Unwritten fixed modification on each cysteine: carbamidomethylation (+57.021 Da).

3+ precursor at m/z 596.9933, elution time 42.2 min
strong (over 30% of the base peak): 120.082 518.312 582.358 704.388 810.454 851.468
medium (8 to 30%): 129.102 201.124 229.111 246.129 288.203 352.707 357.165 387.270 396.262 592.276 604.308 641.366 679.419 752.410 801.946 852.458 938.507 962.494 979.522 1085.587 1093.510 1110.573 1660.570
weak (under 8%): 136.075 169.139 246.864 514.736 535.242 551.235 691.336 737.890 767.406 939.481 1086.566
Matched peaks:
120.082  imm(F)
288.203  y2
387.270  y3
396.262  int KPVA
518.312  y4
582.358  b6
604.308  y9^2
679.419  b7
704.388  y5
737.890  y12^2
801.946  y13^2
810.454  b8
851.468  y6
938.507  b9
962.494  y7-NH3
979.522  y7
1085.587  b10
1110.573  y8
Candidates:
- SVKPVAPMQFWMVLR: 99%
Calculated monoisotopic mass: 1787.9579 Da
Explained intensity: 73%
Cleavages seen: 10 of 14
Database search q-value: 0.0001
Protein's organism: Actinidia chinensis
Precursor neutral mass: 1787.958 Da
Residues the ladder does not order: S1-V2, P4-A6, L14-R15

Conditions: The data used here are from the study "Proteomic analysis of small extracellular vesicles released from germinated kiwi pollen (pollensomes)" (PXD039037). The biological material was derived from Actinidia chinensis. Conditions of this sample: material: extracellular vesicles from pollen; treatment: germinated pollen; medium: germination medium (10% sucrose, boric acid, calcium nitrate). Protease used: trypsin. The experiment used TripleTOF 6600 as its mass spectrometer.